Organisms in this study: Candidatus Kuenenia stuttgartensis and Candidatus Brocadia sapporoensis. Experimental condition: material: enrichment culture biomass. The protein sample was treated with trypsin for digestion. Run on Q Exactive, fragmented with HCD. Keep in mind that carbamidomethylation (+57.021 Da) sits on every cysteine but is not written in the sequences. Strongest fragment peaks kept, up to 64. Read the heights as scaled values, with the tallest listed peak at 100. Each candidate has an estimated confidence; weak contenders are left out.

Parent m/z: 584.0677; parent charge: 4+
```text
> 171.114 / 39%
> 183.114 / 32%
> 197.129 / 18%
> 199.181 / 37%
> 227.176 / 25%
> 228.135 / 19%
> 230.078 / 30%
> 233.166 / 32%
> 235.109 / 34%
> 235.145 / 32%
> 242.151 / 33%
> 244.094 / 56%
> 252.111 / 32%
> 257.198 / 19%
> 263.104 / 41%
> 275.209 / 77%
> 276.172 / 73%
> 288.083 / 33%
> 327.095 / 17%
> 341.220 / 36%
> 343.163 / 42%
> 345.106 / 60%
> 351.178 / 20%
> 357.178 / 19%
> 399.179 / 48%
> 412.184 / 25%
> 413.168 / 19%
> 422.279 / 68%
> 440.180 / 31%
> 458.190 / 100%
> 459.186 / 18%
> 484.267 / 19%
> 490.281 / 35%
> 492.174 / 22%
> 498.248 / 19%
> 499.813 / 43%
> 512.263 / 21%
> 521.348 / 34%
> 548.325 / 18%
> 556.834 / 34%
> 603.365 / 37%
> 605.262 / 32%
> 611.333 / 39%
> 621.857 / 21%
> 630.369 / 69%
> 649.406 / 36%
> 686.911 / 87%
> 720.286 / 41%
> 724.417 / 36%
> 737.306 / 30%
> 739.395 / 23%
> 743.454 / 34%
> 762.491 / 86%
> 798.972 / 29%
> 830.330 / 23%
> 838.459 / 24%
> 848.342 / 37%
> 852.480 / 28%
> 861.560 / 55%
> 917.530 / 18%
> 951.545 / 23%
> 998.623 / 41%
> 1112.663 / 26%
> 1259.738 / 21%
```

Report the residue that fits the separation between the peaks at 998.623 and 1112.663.
They sit 114.040 apart, and that matches asparagine (N) (residue mass 114.043).

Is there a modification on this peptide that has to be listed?
No modification to report.

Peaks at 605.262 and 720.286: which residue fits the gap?
Peak-to-peak difference 115.024; matches aspartate (D), residue mass 115.027.

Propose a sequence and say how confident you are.
LGGDDFDQLLFNHVLQVFKK
Est. probability: 99%

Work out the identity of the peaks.
- y2 +KK, 275.209
- y3 +F, 422.279
- y4 +V, 521.348
- y5 +Q, 649.406
- y6 +L, 762.491
- y7 +V, 861.560
- y8 +H, 998.623
- y8++, 499.813
- y9 +N, 1112.663
- y9++, 556.834
- y10 +F, 1259.738
- y10++, 630.369
- y11++ +L, 686.911
- y12++ +L, 743.454
- b2 +LG, 171.114
- b3 +G, 228.135
- b4 +D, 343.163
- b5 +D, 458.190
- b6 +F, 605.262
- b7 +D, 720.286
- b8 +Q, 848.342
- y2-H2O, 257.198
- y9-NH3++, 548.325
- y10-NH3++, 621.857
- y13-NH3++, 798.972
- b5-H2O, 440.180
- b8-H2O, 830.330
- internal LL-CO, 199.181
- internal LL, 227.176
- internal GGD, 230.078
- internal DF-CO, 235.109
- internal QL, 242.151
- internal DQ, 244.094
- internal NH, 252.111
- internal DF, 263.104
- internal FK, 276.172
- internal GDD, 288.083
- internal VLQ, 341.220
- internal GGDD, 345.106
- internal NHV, 351.178
- internal DQL, 357.178
- internal FNH, 399.179
- internal FNHV, 498.248
- internal LFNH, 512.263

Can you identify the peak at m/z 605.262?
The ion at m/z 605.262 is b6, corresponding to the first 6 residues (LGGDDF), charge 1+.

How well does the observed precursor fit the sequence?
The calculated m/z is 584.0627, so the error is +8.6 ppm.

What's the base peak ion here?
m/z 458.190: b5, the first 5 residues (LGGDD), charge 1+.